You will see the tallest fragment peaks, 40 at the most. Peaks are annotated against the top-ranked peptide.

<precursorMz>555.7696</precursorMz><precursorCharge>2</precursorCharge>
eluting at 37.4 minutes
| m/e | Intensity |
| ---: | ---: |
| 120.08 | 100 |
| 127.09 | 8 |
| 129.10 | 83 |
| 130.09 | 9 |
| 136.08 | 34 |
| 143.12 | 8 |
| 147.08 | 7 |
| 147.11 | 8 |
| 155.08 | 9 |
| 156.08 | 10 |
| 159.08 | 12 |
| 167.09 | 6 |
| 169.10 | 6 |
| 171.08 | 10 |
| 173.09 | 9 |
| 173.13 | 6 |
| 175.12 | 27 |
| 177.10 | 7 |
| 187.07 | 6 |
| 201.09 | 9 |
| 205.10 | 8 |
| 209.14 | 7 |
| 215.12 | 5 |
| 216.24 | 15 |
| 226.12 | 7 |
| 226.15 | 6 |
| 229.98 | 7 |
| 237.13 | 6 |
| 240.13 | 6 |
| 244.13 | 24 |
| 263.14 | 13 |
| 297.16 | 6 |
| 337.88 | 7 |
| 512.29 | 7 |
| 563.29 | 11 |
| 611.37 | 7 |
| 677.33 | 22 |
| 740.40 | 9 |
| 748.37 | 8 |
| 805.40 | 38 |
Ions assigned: 120.08 immonium F | 805.40 y7 | 136.08 immonium Y | 244.13 y2 | 677.33 y5 | 159.08 b2 | 563.29 y4 | 205.10 internal GF | 748.37 y6 | 226.12 y2-H2O | 147.08 y1 | 177.10 internal GF-CO
Putative peptide: TGFGANYRPQ [confident]
Modifications: none | Formula: C49H71N15O15 | Calculated monoisotopic mass: 1109.5254 Da | Mass error: -0.7 ppm | Backbone bonds with an ion: 7 of 9 | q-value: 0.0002 | Observed mass: 1109.525 Da | Specificity: one end was not made by the enzyme | Order taken from the database: T1-G2, Y7-R8

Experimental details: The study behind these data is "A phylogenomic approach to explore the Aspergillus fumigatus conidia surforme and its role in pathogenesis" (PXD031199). Conditions of this sample: material: conidial surface peptides (trypsin shaving); medium: potato dextrose agar. The sample was digested using trypsin. The mass spectrometer used for acquisition was Q Exactive HF.